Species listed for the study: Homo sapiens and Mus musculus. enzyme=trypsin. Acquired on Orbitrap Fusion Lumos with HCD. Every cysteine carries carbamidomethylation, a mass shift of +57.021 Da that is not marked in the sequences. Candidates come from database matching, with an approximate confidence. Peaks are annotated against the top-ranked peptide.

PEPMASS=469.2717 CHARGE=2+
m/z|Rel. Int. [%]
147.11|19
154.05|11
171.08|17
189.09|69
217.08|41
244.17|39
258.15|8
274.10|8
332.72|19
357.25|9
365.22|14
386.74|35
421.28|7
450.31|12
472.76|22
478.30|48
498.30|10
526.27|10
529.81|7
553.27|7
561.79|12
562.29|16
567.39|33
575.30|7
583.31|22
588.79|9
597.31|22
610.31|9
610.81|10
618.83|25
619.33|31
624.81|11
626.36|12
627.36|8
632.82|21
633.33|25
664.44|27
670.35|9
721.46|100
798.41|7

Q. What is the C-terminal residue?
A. It is lysine (K).

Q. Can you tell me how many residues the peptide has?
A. Its length is 9 residues.

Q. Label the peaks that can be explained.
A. 147.11 = y1, 244.17 = y2, 357.25 = y3, 567.39 = y5, 664.44 = y6, 332.72 = y6++, 721.46 = y7, 217.08 = b2, 274.10 = b3, 189.09 = a2, 365.22 = internal GPPL, 421.28 = internal PPLL

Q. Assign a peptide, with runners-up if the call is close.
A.
- SEGPPLLPK (prob. 99%)

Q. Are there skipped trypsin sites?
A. It has none.

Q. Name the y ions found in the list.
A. y1, y2, y3, y5, y6 and y7.